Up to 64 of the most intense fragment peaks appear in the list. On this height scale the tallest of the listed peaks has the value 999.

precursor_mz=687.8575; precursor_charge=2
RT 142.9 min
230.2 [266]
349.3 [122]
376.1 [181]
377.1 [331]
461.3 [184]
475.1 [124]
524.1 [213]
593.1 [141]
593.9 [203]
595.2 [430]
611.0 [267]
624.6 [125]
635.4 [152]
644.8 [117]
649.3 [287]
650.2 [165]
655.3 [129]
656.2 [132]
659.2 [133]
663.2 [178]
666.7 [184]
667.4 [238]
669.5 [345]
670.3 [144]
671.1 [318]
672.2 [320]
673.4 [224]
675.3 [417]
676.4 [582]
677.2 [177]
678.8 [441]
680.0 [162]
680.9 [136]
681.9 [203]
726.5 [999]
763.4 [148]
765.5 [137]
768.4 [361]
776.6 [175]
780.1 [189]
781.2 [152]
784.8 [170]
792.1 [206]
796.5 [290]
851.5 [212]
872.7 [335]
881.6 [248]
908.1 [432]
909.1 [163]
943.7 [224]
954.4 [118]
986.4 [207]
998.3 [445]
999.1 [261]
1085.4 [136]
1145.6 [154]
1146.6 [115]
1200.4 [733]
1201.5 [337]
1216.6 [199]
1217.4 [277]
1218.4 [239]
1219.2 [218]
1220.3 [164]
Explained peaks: a1 349.3, b1 377.1, b2 524.1, b3 595.2, y5 649.3, precursor-H2O^2+ 678.8, b4 726.5, y6 780.1, y7 851.5, b6 986.4, y8 998.3, y8 iso1 999.1, b7 1085.4, b8 1200.4, b8 iso1 1201.5
Candidate: (tmt)-FFAMPYVDR
Match probability: 99%
Modified residues: a TMT 6/10/11-plex tag on the N-terminus; Calculated monoisotopic mass: 1373.7005 Da; Precursor error: -0.0 ppm; Explained intensity: 34%; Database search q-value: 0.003; Species: Mus musculus; Observed mass: 1373.700 Da; Stretches of unproven order: P5-Y6

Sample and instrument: Species in the dataset: Homo sapiens and Mus musculus. Recorded for this sample: material: hippocampus; tmt channels: Ubqln2 knockout and wild type littermates mixed; method: TMT10-plex SPS-MS3, Orbitrap Fusion; fraction: 9. Protease used: trypsin. Fragment ions were generated by CID. Expect fragment mass errors of up to 0.5 m/z.